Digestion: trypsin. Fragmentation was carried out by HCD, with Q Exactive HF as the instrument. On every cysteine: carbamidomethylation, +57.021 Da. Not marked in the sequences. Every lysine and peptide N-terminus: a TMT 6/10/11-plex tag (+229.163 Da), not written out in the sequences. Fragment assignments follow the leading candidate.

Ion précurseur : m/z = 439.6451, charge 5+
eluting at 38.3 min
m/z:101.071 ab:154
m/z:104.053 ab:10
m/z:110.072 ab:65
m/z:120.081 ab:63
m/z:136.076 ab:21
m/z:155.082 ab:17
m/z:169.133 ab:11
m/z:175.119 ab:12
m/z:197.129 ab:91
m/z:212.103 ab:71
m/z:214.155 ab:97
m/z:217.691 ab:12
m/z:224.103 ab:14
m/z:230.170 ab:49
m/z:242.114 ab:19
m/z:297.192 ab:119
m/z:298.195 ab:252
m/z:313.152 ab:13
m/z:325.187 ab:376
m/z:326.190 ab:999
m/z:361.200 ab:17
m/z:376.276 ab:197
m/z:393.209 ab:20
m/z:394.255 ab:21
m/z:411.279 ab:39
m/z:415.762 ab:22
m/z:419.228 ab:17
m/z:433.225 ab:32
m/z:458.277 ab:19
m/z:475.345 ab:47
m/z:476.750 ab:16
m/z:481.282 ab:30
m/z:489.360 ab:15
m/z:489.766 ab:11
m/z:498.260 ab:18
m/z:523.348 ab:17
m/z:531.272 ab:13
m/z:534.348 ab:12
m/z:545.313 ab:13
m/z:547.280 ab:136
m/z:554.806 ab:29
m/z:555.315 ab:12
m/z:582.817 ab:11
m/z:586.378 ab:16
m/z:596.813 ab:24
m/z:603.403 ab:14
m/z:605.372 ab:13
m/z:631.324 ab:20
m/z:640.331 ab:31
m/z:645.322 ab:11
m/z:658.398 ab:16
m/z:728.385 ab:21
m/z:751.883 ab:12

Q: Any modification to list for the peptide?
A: Modifications to report: none.

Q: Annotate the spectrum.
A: 376.276 y1, 475.345 y2, 603.403 y3, 458.277 y7^2, 728.385 b4, 433.225 b5^2, 489.766 b6^2, 547.280 b7^2, 596.813 b8^2, 640.331 b9^2, 586.378 y3-NH3, 631.324 b9-H2O^2, 751.883 b12-H2O^2, 224.103 internal SPG-H2O, 242.114 internal SPG, 313.152 internal PGSA, 101.071 imm. Q, 110.072 imm. H, 120.081 imm. F, 136.076 imm. Y, 230.170 tag ion

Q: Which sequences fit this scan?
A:
* TYFSHIDVSPGSAQVK [almost certain, 99%]

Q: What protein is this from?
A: Hemoglobin subunit alpha-1/2 (Hba1, P01946), residues 42 to 57; it is shared, with other genes numbering 5.

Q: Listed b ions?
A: b4, b5, b6, b7, b8 and b9.